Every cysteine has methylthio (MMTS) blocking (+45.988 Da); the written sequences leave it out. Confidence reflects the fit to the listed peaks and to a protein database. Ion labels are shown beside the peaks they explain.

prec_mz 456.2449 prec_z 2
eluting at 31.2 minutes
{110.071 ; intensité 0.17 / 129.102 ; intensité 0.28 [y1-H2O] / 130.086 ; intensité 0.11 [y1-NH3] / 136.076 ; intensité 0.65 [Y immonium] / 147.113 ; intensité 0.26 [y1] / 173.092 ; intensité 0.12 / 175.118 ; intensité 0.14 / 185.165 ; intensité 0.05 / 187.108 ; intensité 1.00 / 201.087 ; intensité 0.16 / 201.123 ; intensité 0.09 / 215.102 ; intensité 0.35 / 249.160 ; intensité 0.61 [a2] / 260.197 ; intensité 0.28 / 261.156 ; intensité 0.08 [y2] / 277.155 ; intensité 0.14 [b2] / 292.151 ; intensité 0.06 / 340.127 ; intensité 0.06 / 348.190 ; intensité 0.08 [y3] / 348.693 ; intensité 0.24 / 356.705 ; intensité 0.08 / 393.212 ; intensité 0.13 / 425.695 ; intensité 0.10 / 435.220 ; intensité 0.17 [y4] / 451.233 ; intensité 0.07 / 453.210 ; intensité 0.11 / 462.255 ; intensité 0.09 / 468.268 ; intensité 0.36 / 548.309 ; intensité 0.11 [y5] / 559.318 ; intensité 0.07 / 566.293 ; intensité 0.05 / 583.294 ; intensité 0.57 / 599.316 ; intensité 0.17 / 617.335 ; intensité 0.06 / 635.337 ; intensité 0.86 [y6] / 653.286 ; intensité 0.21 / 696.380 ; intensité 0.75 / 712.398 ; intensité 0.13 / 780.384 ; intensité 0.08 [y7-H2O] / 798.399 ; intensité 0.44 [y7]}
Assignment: IYSLSSNK
Confidence in the match: high, 99%
Mods: none; Calculated mass: 910.4760 Da; Mass error: -0.8 ppm; Explained intensity: 41%; Cleavages seen: 7 of 7; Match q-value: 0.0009; Protein: Sorbin and SH3 domain-containing protein 2 (Sorbs2, O35413); Measured neutral mass: 910.475 Da; Order not fixed by the main ion series: none

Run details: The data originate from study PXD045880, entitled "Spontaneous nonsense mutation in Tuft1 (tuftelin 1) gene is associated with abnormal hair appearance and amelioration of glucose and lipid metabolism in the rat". The sample was sourced from Rattus norvegicus. Recorded for this sample: strain: BXH6 recombinant inbred; material: liver; genotype: Tuft1 nonsense mutant. The proteins were cleaved with trypsin. MS2 spectra: HCD, acquired on Orbitrap Exploris 480.